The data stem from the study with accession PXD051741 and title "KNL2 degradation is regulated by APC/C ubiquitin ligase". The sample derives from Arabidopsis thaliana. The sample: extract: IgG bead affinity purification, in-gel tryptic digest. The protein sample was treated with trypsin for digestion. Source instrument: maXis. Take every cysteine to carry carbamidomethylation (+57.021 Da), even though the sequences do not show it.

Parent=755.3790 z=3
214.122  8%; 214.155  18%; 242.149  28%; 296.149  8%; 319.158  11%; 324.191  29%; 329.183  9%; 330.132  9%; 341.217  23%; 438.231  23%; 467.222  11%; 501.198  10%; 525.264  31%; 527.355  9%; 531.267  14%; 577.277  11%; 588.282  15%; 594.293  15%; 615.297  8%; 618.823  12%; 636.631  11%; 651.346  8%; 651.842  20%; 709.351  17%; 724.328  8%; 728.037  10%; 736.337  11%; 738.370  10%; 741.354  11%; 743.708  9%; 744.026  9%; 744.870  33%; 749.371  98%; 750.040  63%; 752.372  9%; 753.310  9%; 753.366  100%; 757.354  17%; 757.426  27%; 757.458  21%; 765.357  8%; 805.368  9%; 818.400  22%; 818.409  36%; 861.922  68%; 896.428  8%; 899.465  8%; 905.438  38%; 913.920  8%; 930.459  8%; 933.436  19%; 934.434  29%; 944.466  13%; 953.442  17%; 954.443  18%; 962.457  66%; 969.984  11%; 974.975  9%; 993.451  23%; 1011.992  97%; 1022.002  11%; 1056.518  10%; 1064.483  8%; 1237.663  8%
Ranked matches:
* QLVNSSFADLQKPQM[+15.9949]ELDGK (confidence 99%)
Elemental formula: C97H158N26O34S; Precursor error: -0.1 ppm; Matched intensity: 53%; Backbone bonds with an ion: 11 of 19; Observed mass: 2263.115 Da; Stretches of unproven order: Q1-L2, L10-Q11, P13-L17, D18-K20
Fragment matches: 319.158: y3, 933.436: y8, 467.222: y8++, 531.267: y9++, 651.842: y11++, 709.351: y12++, 744.870: y13++, 818.409: y14++, 861.922: y15++, 905.438: y16++, 1011.992: y18++, 242.149: b2, 341.217: b3, 962.457: b9, 896.428: y16-H2O++, 953.442: y17-H2O++, 324.191: b3-NH3, 438.231: b4-NH3, 525.264: b5-NH3, 1022.002: b18-H2O++, 214.155: a2, 749.371: p-H2O+++